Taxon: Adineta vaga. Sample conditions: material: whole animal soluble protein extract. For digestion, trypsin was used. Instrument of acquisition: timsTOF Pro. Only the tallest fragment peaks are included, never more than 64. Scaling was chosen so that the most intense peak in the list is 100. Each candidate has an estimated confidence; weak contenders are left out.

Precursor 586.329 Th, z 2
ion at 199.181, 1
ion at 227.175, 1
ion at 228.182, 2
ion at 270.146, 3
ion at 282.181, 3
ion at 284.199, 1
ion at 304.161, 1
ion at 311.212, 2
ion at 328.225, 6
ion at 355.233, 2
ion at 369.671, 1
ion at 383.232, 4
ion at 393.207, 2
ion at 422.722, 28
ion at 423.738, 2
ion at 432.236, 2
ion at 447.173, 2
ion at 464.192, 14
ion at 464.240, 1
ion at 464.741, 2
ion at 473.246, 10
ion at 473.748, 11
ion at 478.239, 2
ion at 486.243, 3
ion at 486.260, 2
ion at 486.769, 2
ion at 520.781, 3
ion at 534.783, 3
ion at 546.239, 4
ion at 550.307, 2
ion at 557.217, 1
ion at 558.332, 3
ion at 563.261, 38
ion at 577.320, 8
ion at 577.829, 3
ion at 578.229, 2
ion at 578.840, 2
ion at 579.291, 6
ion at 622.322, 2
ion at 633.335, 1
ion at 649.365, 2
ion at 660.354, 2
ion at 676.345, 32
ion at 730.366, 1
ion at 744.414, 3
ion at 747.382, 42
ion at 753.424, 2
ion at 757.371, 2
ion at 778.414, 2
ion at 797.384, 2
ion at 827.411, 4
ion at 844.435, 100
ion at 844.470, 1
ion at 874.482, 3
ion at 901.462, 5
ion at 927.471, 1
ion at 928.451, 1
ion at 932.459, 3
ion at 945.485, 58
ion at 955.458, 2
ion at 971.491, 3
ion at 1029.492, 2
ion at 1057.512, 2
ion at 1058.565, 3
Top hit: LITPAIVC[+57.0215]ER, secure, 99%
Modifications: carbamidomethylation on C8
Monoisotopic mass: 1170.6431 Da
Share of listed intensity explained: 82%
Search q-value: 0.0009
Fragment assignments: y7 (844.435); y8 (945.485); y6 (747.382); y4 (563.261); y5 (676.345); y7(2+) (422.722); y3 (464.192); y8(2+) iso1 (473.748); y8(2+) (473.246); p-H2O(2+) (577.320); b3 (328.225); y7-NH3 (827.411); y4-NH3 (546.239); int. ITPA (383.232); int. PAI (282.181); int. TPA (270.146); y9 (1058.565); y9-H2O(2+) (520.781); b2 (227.175); y2 (304.161); int. AIV (284.199); y8-H2O (927.471); a2 (199.181); y8-H2O(2+) (464.240); y8-NH3 (928.451)